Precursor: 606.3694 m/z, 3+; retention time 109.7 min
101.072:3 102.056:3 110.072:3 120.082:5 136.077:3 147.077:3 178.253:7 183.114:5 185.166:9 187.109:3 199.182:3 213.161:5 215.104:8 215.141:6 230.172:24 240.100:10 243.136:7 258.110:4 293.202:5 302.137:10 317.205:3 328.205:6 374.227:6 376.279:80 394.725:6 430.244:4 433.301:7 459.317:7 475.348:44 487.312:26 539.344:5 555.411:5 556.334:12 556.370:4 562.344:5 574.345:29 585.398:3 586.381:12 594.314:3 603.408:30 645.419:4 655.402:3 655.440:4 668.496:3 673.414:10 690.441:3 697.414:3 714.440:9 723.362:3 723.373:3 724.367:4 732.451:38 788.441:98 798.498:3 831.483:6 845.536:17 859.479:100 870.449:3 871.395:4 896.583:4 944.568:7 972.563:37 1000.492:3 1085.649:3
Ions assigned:
- y1 +K(+229.16), 376.279
- y2 +V, 475.348
- y3 +Q, 603.408
- y4 +E, 732.451
- y5 +I, 845.536
- b1 +(+229.16)-S, 317.205
- b2 +G, 374.227
- b3 +I, 487.312
- b4 +S, 574.345
- b5 +V, 673.414
- b6 +D, 788.441
- b7 +A, 859.479
- b8 +I, 972.563
- b9 +I, 1085.649
- y3-H2O, 585.398
- y3-NH3, 586.381
- y4-H2O, 714.440
- b4-H2O, 556.334
- b5-H2O, 655.402
- a3, 459.317
- a5, 645.419
- a7, 831.483
- a8, 944.568
- internal SV, 187.109
- internal VD, 215.104
- internal IE-CO, 215.141
- internal EQ-H2O, 240.100
- internal IE, 243.136
- internal EQ, 258.110
- internal SVD, 302.137
- Q immonium, 101.072
- E immonium, 102.056
- cleaved tag, 230.172
Leading candidate: (+229.16)-SGISVDAIIEQVK(+229.16)
ID confidence: 99%
PTMs: a TMT 6/10/11-plex tag on the N-terminus and a TMT 6/10/11-plex tag on K13
Theoretical neutral mass: 1816.0712 Da
Mass error: +8.4 ppm
Intensity explained: 83%
Bonds covered: 12 of 12
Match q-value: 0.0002
Neutral mass: 1816.086 Da

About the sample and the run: Biological source: Desulfitobacterium hafniense DCB-2. Sample conditions: strain: DCB-2; material: cells; extract: OFF-Gel peptide fraction; fraction: 01. Peptides were produced with trypsin as the protease. MS instrument: Orbitrap Fusion Lumos | fragmentation: HCD.